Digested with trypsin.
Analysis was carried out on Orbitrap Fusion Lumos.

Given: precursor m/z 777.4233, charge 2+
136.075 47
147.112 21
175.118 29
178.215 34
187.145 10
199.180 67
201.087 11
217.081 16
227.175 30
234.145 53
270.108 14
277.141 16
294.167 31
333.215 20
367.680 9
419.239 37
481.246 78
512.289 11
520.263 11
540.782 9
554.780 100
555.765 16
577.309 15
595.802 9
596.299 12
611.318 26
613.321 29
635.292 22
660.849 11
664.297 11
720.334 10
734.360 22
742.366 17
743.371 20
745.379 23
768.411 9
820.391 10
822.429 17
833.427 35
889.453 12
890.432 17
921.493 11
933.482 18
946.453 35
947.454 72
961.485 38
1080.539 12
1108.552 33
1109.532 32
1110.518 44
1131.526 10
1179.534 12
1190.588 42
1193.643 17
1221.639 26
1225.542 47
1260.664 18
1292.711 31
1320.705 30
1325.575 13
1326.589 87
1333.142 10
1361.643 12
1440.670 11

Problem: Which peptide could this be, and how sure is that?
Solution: HRPEDVVQFLVSK - very strong

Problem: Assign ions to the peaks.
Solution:
y1	147.112
y2	234.145
y3	333.215
b2	294.167
b4	520.263
b5	635.292
b6	734.360
b6^2+	367.680
b7	833.427
b8	961.485
b8^2+	481.246
b9	1108.552
b9^2+	554.780
b10	1221.639
b10^2+	611.318
b11	1320.705
b11^2+	660.849
b2-NH3	277.141
a10	1193.643
a11	1292.711
parent-H2O^2+	768.411
Probably co-isolated: ILTDYGFEGHPFR (2+, m/z 776.38): y1 175.118, b2 227.175, y3 419.239, y5 613.321, y6 742.366, y8 946.453